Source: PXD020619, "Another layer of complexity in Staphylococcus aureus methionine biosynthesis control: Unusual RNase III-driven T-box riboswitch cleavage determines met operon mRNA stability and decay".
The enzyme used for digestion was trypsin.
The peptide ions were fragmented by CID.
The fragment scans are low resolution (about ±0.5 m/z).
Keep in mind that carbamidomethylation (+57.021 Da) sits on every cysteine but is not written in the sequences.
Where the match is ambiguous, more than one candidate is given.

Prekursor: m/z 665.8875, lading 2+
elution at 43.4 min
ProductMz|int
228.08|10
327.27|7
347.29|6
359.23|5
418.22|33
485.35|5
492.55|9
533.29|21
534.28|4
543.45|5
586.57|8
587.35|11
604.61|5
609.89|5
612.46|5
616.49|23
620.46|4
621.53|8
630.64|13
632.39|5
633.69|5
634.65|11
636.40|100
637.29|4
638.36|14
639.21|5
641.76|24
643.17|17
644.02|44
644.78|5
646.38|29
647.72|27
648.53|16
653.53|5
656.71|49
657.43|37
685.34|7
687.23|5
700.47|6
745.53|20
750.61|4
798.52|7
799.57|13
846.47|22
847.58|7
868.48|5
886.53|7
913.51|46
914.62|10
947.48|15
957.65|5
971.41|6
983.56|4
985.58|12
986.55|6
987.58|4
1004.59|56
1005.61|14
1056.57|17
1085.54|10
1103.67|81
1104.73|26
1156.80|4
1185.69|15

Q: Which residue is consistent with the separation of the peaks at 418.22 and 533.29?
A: Between the peaks lies a gap of 115.07, matching aspartate (D), for which the residue mass is 115.03.

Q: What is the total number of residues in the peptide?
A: The peptide has 13 residues.

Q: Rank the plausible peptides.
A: VKVGTTVLDGSVR, near certain, 99%

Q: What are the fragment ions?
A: 1103.67 y11, 1004.59 y10, 656.71 parent-H2O 2+, 913.51 b9, 418.22 y4, 646.38 y6, 1104.73 y11 13C, 616.49 y12 2+, 846.47 y8, 533.29 y5, 745.53 y7, 947.48 y9, 1005.61 y10 13C, 228.08 b2, 914.62 b9 13C, 1085.54 y11-H2O, 685.34 b7, 327.27 b3, 798.52 b8, 847.58 y8 13C, 485.35 b5, 1156.80 b12, 534.28 y5 13C

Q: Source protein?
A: ATP synthase subunit delta (atpH, A6QIV0), residues 153 to 165.

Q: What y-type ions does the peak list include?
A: y4, y5, y6, y7, y8, y9, y10, y11 and y12.